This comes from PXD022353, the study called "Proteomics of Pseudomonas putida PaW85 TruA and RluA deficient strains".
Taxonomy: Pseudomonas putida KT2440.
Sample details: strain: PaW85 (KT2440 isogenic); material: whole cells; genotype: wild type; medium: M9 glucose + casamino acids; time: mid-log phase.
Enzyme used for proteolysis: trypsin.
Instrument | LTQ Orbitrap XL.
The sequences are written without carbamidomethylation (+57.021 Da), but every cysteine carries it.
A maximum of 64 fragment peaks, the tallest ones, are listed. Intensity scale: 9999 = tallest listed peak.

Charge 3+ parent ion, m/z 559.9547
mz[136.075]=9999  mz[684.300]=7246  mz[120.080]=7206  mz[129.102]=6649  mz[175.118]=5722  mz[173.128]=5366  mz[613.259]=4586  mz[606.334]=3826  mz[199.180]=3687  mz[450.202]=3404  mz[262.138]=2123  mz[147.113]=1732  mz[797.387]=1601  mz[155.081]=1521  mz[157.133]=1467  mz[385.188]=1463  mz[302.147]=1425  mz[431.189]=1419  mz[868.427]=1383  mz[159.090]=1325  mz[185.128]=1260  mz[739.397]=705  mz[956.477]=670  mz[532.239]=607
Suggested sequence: IINEPTAAALAYGMDK
Assignment confidence: secure
Modifications: none
Chemical formula: C74H120N18O24S
Calculated monoisotopic mass: 1676.8444 Da
Precursor error: -1.2 ppm
Share of listed intensity explained: 60%
Bonds covered: 8 of 15
Protein match: Chaperone protein DnaK (dnaK, Q88DU2)
Protein positions: 168-183
Taxon: Pseudomonas putida
Fragment assignments: 147.113 is y1, 262.138 is y2, 450.202 is y4, 613.259 is y5, 684.300 is y6, 797.387 is y7, 868.427 is y8, 739.397 is b7, 129.102 is y1-H2O, 199.180 is a2, 157.133 is int. AL-CO, 185.128 is int. AL, 136.075 is imm. Y